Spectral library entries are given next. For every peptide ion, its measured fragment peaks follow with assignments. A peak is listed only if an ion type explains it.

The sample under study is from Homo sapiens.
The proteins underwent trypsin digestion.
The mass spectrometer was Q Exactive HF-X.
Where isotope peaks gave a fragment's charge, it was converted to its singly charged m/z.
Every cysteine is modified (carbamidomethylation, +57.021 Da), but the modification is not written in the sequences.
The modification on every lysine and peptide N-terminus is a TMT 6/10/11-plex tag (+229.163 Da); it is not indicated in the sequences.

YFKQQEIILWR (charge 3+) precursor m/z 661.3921
1982.164; 1.00 prec
230.170; 0.87 cleaved tag
175.119; 0.56 y1
1282.721; 0.46 b6
120.081; 0.39 F immonium
136.076; 0.26 Y immonium
1395.807; 0.25 b7
159.092; 0.23 W immonium
1508.887; 0.17 b8
102.055; 0.11 E immonium
393.233; 0.10 b1
1589.938; 0.09 y10
158.092; 0.09 y1-NH3
1153.682; 0.08 b5
101.071; 0.08 Q immonium
897.562; 0.08 b3
1254.726; 0.07 a6
112.087; 0.06 R-NH3 immonium
474.284; 0.05 y3
700.451; 0.04 y5
344.172; 0.04 y2-NH3
Estimated probability: 0.99

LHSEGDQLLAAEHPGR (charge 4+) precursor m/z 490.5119
996.495; 1.00 b7
329.193; 0.71 y3
868.436; 0.67 b6
110.071; 0.60 H immonium
737.369; 0.44 y7
666.332; 0.30 y6
466.252; 0.30 y4
1109.579; 0.27 b8
175.119; 0.23 y1
480.313; 0.23 b2
343.254; 0.22 b1
968.500; 0.22 a7
230.170; 0.18 cleaved tag
567.346; 0.16 b3
978.484; 0.16 b7-H2O
240.660; 0.16 b2++
696.388; 0.15 b4
595.294; 0.14 y5
312.166; 0.14 y3-NH3
753.409; 0.12 b5
850.455; 0.12 y8
101.071; 0.12 Q immonium
850.423; 0.12 b6-H2O
549.335; 0.11 b3-H2O
233.630; 0.08 y4++
102.055; 0.08 E immonium
678.378; 0.08 b4-H2O
301.114; 0.07 int GDQ
315.259; 0.07 a1
539.350; 0.07 a3
267.109; 0.06 int EH
232.140; 0.06 y2
1081.585; 0.06 a8
668.393; 0.05 a4
409.183; 0.05 int AAEH
338.146; 0.05 int AEH
244.093; 0.05 int DQ
452.319; 0.05 a2
217.082; 0.04 int SE
235.119; 0.04 int HP
735.400; 0.04 b5-H2O
Estimated probability: 0.99